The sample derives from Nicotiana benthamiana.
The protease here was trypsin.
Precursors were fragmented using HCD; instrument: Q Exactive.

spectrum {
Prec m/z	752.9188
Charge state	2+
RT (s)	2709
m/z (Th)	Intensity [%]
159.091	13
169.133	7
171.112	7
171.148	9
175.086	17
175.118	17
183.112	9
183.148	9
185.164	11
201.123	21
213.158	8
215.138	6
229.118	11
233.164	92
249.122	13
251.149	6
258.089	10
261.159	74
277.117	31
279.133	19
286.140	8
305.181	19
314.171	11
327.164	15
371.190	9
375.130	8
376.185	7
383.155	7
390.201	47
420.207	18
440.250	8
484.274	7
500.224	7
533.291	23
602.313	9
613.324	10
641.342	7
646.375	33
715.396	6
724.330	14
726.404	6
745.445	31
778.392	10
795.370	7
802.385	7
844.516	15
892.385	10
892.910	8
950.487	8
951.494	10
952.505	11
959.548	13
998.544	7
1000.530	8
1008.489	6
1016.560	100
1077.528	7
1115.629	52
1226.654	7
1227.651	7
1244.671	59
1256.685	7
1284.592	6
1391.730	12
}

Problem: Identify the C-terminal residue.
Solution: Lysine (K)

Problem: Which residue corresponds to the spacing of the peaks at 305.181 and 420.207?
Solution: The gap is 115.026, which matches aspartate (D), residue mass 115.027.

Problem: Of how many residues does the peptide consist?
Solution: 14 residues in total.

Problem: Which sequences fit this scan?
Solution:
1) IFEVGDVVLLDGTK - confident, 99%

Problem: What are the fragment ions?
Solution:
- y10, 1016.560
- a2, 233.164
- b2, 261.159
- y12, 1244.671
- y11, 1115.629
- b3, 390.201
- y6, 646.375
- int FE, 277.117
- y7, 745.445
- y5, 533.291
- int EV-CO, 201.123
- y3, 305.181
- y4, 420.207
- y8, 844.516
- int FE-CO, 249.122
- y13, 1391.730
- int VL-CO, 185.164
- int EV, 229.118
- int DVV, 314.171
- int VGDV, 371.190
- int VL, 213.158
- int EVG, 286.140
- y12-NH3, 1227.651
- int FEV, 376.185
- y12-H2O, 1226.654
- y10-H2O, 998.544

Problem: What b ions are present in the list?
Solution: b2 and b3.

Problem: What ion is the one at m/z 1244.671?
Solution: m/z 1244.671 is identified as y12, representing the last 12 residues (EVGDVVLLDGTK), charge 1+.